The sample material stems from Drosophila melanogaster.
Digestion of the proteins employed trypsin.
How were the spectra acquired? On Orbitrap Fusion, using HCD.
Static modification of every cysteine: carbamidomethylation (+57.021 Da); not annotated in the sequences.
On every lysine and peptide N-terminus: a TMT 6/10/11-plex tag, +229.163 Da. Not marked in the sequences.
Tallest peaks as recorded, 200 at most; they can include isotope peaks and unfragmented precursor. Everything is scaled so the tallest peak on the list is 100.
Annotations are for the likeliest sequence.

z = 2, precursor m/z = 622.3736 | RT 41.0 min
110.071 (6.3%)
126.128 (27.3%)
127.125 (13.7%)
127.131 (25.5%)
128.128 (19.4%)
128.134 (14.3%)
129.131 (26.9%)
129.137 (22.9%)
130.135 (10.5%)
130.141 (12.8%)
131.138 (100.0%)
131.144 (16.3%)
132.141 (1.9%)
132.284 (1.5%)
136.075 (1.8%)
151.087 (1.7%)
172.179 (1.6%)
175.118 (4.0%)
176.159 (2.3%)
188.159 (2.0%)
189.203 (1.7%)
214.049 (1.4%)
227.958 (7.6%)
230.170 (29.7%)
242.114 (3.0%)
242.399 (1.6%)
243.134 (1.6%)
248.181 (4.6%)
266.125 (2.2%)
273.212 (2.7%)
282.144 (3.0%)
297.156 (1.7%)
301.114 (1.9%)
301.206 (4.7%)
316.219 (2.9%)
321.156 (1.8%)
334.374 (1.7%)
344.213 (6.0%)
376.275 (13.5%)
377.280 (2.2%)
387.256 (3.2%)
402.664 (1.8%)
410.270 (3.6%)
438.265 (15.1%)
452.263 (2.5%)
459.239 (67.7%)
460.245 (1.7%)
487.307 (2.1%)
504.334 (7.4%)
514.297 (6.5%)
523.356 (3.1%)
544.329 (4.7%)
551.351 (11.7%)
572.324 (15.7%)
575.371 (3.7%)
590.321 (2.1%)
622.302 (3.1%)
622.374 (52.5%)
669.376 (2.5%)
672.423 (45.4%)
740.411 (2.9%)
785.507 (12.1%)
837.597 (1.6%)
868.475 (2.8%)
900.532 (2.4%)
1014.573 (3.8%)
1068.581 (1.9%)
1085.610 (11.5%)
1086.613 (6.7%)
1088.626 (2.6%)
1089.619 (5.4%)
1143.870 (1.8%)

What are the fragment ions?
376.275  y1 +K
504.334  y2 +Q
575.371  y3 +A
672.423  y4 +P
785.507  y5 +I
900.532  y6 +D
344.213  b1 +N
459.239  b2 +D
572.324  b3 +I
669.376  b4 +P
740.411  b5 +A
868.475  b6 +Q
487.307  y2-NH3
316.219  a1
544.329  a3
622.374  parent^2
297.156  int PAQ
230.170  whole tag
126.128  reporter
127.125  reporter
127.131  reporter
128.128  reporter
128.134  reporter
129.131  reporter
129.137  reporter
130.135  reporter
130.141  reporter
131.138  reporter
131.144  reporter
132.141  reporter M+1
377.280  y1 M+1
460.245  b2 M+1

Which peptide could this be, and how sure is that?
NDIPAQK
Posterior probability: 99%
Close rivals: none close

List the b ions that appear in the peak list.
b1, b2, b3, b4, b5 and b6.

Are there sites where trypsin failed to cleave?
Zero missed sites.

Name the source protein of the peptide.
small monomeric GTPase (Rab9, Q9VIW6), residues 130 to 136.